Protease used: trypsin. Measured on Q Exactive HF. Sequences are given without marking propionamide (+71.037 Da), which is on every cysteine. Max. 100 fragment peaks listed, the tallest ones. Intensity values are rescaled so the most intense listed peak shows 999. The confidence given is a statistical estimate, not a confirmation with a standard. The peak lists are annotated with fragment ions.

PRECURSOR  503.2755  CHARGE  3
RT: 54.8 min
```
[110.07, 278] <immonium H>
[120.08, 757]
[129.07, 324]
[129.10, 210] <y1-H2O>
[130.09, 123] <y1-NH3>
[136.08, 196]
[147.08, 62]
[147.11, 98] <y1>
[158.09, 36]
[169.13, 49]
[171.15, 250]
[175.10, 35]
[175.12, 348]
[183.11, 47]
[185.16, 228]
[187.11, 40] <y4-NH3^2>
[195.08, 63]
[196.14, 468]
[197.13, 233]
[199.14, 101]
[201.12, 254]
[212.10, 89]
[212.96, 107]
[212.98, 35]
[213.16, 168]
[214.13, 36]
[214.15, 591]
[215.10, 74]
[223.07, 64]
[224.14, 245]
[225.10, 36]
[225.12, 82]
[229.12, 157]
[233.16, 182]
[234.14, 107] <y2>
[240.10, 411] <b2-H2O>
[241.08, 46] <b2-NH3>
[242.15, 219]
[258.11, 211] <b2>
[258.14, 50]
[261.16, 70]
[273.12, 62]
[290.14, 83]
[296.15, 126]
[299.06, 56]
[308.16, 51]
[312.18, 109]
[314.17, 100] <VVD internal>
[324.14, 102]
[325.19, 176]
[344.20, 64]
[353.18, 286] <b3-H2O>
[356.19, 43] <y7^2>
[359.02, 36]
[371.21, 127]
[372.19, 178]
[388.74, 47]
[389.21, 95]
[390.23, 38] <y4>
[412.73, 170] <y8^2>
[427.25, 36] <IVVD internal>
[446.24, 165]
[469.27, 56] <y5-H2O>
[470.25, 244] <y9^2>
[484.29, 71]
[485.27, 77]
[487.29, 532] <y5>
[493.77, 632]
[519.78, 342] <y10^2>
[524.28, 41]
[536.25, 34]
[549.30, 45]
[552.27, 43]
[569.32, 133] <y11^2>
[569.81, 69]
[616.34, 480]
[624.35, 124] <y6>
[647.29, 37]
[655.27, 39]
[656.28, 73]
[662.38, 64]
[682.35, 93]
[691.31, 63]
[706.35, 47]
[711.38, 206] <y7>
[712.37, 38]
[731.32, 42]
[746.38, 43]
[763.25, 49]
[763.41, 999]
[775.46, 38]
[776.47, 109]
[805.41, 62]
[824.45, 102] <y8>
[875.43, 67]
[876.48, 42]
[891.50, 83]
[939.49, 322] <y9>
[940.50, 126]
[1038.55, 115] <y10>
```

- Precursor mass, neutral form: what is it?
  Multiplying (m/z − 1.00728) by 3 gives a neutral mass of 1506.805 Da.

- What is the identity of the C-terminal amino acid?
  K (lysine).

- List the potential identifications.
  - EQIVVDLSHPGVSK | confident, 99%
Apparently also in the isolation window: QIFLGGVDR/2 at m/z 502.78, with y1 175.12, b2 242.15, y2 290.14, b3 389.21, y4 446.24, b6 616.34, y7 763.41